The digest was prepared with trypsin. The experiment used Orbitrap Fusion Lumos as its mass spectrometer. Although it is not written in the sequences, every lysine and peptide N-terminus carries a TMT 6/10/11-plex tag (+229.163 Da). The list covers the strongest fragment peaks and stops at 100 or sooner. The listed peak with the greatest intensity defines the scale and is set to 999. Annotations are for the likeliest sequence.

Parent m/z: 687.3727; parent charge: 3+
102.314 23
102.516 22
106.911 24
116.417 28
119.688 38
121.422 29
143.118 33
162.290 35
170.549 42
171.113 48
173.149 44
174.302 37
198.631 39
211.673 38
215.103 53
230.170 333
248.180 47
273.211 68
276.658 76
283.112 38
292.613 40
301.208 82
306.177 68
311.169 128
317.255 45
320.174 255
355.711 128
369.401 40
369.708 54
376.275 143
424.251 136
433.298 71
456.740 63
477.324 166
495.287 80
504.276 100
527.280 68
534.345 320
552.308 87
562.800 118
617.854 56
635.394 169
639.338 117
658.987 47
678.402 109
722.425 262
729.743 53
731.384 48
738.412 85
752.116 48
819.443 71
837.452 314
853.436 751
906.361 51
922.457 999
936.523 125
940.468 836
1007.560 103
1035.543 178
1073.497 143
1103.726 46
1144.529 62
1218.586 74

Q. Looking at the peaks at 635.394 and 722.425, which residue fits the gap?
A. Here the gap is 87.031, a match for serine (S) with its residue mass of 87.032.

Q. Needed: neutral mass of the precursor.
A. First m/z − 1.00728, then × 3: 2059.096 Da.

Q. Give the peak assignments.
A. 922.457 (b8-H2O), 940.468 (b8), 853.436 (b7), 230.170 (tag ion), 534.345 (y3), 837.452 (y6), 722.425 (y5), 320.174 (b5²⁺), 1035.543 (b9-H2O), 635.394 (y4), 477.324 (y2), 376.275 (y1), 424.251 (b2), 311.169 (b5-H2O²⁺), 936.523 (y7), 562.800 (b10²⁺), 639.338 (b5), 1007.560 (y8), 504.276 (y8²⁺), 552.308 (b4), 738.412 (b6), 495.287 (b3), 276.658 (b4²⁺), 819.443 (y6-H2O), 527.280 (b9²⁺), 369.708 (b6²⁺), 215.103 (internal VD), 171.113 (internal AV), 143.118 (internal AV-CO)

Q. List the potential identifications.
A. GHAGSVDSIAVDSTGTK
Probability: 99%

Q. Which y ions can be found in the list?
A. y1, y2, y3, y4, y5, y6, y7 and y8.